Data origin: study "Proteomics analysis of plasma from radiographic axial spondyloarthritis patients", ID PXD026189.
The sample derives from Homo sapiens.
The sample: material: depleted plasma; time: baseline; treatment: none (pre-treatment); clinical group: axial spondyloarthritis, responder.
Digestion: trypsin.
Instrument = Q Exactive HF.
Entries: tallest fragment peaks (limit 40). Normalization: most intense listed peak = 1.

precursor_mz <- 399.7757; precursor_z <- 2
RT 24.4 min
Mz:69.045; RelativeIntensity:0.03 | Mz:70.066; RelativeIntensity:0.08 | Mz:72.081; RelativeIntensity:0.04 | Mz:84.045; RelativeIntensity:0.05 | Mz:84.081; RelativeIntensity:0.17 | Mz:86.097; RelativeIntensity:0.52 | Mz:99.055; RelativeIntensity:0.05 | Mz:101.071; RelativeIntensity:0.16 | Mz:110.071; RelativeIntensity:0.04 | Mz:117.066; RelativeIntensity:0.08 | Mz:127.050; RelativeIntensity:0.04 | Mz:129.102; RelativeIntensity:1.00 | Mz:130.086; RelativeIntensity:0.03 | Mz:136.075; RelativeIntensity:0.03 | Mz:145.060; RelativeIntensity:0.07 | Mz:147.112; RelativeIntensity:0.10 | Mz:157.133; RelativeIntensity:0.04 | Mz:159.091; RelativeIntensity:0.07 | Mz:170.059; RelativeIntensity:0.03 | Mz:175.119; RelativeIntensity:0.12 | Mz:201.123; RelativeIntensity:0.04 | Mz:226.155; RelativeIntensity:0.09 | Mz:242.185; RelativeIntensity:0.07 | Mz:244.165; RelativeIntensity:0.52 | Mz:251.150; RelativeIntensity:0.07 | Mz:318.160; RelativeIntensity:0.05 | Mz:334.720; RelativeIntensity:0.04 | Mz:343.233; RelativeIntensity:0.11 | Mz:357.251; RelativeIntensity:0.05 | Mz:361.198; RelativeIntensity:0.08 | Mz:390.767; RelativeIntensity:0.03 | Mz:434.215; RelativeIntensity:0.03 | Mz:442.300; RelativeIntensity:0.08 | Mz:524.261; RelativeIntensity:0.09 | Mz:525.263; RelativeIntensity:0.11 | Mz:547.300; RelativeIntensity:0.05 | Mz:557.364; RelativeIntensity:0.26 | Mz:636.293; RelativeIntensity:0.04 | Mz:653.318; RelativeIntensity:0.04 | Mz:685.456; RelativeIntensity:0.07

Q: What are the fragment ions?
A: 147.11 (y1+ +K), 244.17 (y2+ +P), 357.25 (y3+ +L), 557.36 (y5+ +SL), 685.46 (y6+ +K), 343.23 (y6++), 242.19 (b2+ +IK), 442.30 (b4+ +SL), 129.10 (y1-H2O+), 130.09 (y1-NH3+), 226.16 (y2-H2O+), 334.72 (y6-NH3++), 390.77 (precursor-H2O++), 201.12 (int(SL)), 70.07 (P immonium), 84.08 (K-NH3 immonium), 86.10 (L/I immonium)

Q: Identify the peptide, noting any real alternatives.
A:
1. IKSLLPK, high

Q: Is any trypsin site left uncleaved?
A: Yes, 1; the enzyme did not cut after K2.

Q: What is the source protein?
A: Complement factor I (CFI, P05156), residues 318 to 324.

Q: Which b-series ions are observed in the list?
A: b2 and b4.